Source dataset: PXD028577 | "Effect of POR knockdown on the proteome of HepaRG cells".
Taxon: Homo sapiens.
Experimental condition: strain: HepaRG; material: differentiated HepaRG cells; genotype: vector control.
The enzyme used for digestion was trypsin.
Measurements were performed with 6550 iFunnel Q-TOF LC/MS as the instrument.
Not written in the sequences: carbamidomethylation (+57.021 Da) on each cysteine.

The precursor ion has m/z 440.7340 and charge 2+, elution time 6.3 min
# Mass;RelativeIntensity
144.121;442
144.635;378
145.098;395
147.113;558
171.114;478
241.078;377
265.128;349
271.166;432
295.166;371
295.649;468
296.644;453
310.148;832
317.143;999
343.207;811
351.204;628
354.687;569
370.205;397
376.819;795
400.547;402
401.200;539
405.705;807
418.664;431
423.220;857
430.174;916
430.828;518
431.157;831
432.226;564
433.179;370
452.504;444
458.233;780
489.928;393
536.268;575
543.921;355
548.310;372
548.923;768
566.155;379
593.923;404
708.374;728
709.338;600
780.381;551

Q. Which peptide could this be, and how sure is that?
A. ATHLDPAR
Match confidence: 0.95

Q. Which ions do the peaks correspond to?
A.
a2	145.098
b3	310.148
y3	343.207
y6(2+)	354.687
y4	458.233
y6	708.374

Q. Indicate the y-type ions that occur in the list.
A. y3, y4 and y6.

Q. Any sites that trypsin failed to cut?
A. It has none.

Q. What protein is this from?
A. EZH inhibitory protein (EZHIP, Q86X51), residues 250 to 257.